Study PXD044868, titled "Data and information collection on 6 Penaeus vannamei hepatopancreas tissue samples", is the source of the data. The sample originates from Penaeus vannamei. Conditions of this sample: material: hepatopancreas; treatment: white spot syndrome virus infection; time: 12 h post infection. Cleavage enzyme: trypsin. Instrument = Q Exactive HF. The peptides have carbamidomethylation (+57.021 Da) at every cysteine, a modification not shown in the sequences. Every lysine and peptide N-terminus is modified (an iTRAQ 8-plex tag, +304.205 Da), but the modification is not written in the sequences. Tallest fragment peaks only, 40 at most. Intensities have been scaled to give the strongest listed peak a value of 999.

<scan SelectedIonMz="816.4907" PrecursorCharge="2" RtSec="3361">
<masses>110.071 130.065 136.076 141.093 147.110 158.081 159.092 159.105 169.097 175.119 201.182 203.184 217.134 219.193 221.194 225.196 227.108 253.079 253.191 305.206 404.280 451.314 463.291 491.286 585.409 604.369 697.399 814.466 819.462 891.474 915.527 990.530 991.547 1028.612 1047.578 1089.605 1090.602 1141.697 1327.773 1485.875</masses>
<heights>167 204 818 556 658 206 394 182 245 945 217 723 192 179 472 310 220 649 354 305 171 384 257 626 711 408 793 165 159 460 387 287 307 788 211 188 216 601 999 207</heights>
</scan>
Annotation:
y1 +R 175.119
y5 585.409
y8 +TND 915.527
y9 +L 1028.612
y10 +L 1141.697
b6 1047.578
immonium W 159.092
Match: WLLTNDIALIR
Match confidence: near certain, 99%
PTMs: only the fixed ones; Monoisotopic mass: 1630.9713 Da; Mass error: -2.7 ppm; Intensity explained: 25%; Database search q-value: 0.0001; Measured neutral mass: 1630.967 Da; Peptide ends: one end was not made by the enzyme; Residues the ladder does not order: T4-D6, I7-I10